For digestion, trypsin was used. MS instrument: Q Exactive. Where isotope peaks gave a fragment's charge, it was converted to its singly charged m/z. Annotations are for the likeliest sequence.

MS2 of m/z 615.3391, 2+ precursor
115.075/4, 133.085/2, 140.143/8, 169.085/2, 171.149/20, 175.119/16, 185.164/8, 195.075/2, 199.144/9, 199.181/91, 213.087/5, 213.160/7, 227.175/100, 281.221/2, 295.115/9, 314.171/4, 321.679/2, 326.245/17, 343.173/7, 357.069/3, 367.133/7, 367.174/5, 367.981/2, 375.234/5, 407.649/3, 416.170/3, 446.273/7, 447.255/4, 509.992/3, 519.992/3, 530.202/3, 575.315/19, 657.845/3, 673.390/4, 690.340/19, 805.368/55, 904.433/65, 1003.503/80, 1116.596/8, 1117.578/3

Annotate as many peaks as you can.
175.119 [y1] | 375.234 [y3] | 446.273 [y4] | 575.315 [y5] | 690.340 [y6] | 805.368 [y7] | 904.433 [y8] | 1003.503 [y9] | 1116.596 [y10] | 227.175 [b2] | 326.245 [b3] | 199.181 [a2] | 171.149 [int(VV-28)] | 185.164 [int(LV-28)] | 199.144 [int(VV)] | 213.160 [int(LV)] | 314.171 [int(VVD)]

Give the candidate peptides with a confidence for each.
ILVVDDEASIR (0.99)

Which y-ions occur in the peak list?
y1, y3, y4, y5, y6, y7, y8, y9 and y10.

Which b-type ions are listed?
b2 and b3.

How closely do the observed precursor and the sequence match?
A theoretical m/z of 615.3404 puts the error at -2.2 ppm.